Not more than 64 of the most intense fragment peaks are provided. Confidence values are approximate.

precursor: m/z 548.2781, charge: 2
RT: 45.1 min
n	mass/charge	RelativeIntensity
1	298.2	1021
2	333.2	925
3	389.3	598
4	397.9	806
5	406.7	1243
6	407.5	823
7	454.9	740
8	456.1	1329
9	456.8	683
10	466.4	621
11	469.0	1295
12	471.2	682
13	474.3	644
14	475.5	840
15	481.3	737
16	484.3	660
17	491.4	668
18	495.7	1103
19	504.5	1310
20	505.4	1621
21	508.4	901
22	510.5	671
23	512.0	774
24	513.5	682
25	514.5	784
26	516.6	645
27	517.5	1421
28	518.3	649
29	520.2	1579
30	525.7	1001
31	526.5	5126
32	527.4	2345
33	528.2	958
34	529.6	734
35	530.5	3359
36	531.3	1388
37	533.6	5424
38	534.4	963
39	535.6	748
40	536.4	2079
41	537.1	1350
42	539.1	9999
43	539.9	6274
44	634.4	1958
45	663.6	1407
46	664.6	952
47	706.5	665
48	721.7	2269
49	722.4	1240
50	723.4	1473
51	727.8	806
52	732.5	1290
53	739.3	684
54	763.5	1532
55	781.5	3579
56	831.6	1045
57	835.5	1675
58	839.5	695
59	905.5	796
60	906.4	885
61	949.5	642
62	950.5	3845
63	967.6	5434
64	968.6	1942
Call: KWFGEDVSK, probable, 90%
Molecular formula: C51H74N12O15 | Theoretical neutral mass: 1094.5397 Da | Share of listed intensity explained: 27% | Protein match: L-cystine-binding protein TcyA (tcyA, P42199) | Location: 260-268 | Species: Bacillus subtilis | Residues whose order the peaks leave open: G4-D6, V7-K9
Peak assignments:
* 298.2 = b2-NH3
* 333.2 = y3
* 475.5 = b8^2 or y8-H2O^2
* 491.4 = a4
* 539.1 = precursor-H2O^2
* 634.4 = y6
* 763.5 = b6
* 781.5 = y7
* 967.6 = y8
* 968.6 = y8 iso1

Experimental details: Species sampled: Bacillus subtilis subsp. subtilis str. 168. Peptides were generated by digestion with trypsin. Frag. method: CID. Fragment tolerance: 0.5 m/z.